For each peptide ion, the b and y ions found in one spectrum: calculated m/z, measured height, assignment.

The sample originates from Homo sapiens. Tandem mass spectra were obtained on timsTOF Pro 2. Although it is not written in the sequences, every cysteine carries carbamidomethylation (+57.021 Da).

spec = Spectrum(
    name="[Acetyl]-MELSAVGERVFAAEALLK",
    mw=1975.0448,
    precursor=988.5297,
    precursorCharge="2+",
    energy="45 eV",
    mass_to_charge=[260.197, 416.185, 444.318, 573.361, 1114.556, 1473.842],
    h=[89, 82, 48, 79, 100, 47],
    assignment=["y2", "b3", "y4", "y5", "b10", "y14"]
)

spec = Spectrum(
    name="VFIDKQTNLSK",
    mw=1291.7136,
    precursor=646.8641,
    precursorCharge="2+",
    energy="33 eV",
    mass_to_charge=[247.144, 347.229, 461.272, 562.320, 603.350, 690.378, 731.409, 818.473, 933.500, 946.499, 1046.584, 1059.583, 1146.615, 1193.652],
    h=[74, 70, 56, 51, 44, 49, 50, 100, 43, 39, 29, 37, 12, 13],
    assignment=["b2", "y3", "y4", "y5", "b5", "y6", "b6", "y7", "y8", "b8", "y9", "b9", "b10", "y10"]
)

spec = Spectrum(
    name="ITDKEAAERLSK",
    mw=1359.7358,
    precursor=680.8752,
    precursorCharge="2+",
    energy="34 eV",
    mass_to_charge=[503.330, 587.304, 703.410, 774.447, 903.489, 1014.521, 1146.611, 1214.638],
    h=[96, 100, 14, 52, 89, 60, 69, 84],
    assignment=["y4", "b5", "y6", "y7", "y8", "b9", "y10", "b11"]
)

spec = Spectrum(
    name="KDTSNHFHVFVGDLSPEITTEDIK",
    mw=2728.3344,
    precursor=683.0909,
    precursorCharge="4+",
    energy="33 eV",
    mass_to_charge=[260.197, 375.224, 484.223, 504.266, 523.274, 533.757, 566.790, 605.314, 607.291, 656.825, 680.846, 683.311, 685.336, 706.362, 742.849, 799.392, 819.446, 830.379, 832.425, 842.908, 948.488, 950.489, 955.955, 967.438, 1045.541, 1066.506, 1132.573, 1213.575, 1360.684],
    h=[29, 16, 33, 24, 100, 37, 23, 26, 34, 27, 41, 25, 34, 37, 54, 64, 25, 37, 15, 53, 16, 13, 31, 17, 22, 26, 14, 16, 22],
    assignment=["y2", "y3", "b8^2", "y4", "y9^2", "b9^2", "y10^2", "y5", "b10^2", "b11^2", "y12^2", "b6", "b12^2", "y6", "b13^2", "b14^2", "y7", "b7", "y15^2", "b15^2", "y8", "y17^2", "b17^2", "b8", "y9", "b9", "y10", "b10", "y12"]
)

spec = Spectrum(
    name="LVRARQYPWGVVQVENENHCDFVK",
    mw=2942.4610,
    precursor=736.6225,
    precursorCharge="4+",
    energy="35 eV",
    mass_to_charge=[460.208, 581.751, 585.830, 596.399, 614.341, 646.272, 663.875, 668.307, 713.409, 759.836, 777.439, 805.366, 826.973, 891.494, 919.409, 948.516, 980.455, 1013.037, 1070.058, 1218.603, 1291.537],
    h=[93, 54, 71, 33, 43, 46, 12, 27, 36, 51, 46, 47, 58, 100, 29, 85, 25, 27, 46, 5, 33],
    assignment=["y7^2", "y9^2", "b9^2", "b5", "b10^2", "y10^2", "b11^2", "y5", "b12^2", "y12^2", "b13^2", "y6", "b14^2", "b15^2", "y7", "b16^2", "y16^2", "b17^2", "b18^2", "b20^2", "y10"]
)

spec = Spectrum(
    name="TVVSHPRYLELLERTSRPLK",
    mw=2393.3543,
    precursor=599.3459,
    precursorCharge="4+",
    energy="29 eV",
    mass_to_charge=[300.192, 357.250, 387.224, 524.283, 550.333, 600.383, 606.875, 621.336, 986.574],
    h=[91, 58, 72, 57, 17, 100, 72, 14, 65],
    assignment=["b3", "y3", "b4", "b5", "y9^2", "y5", "y10^2", "b6", "y8"]
)

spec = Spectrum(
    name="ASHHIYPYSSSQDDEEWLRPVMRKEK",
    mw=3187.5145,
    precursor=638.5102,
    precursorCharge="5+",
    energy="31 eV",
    mass_to_charge=[273.643, 355.174, 433.194, 522.311, 546.278, 572.265, 671.892, 679.810, 709.342, 736.414, 794.837, 800.935, 858.448, 887.513, 915.962, 969.458],
    h=[39, 48, 31, 56, 40, 32, 27, 37, 38, 36, 29, 59, 54, 20, 100, 9],
    assignment=["b5^2", "b6^2", "b4", "y8^2", "b5", "b10^2", "y10^2", "b12^2", "b6", "y11^2", "b14^2", "y12^2", "y13^2", "y7", "y14^2", "b8"]
)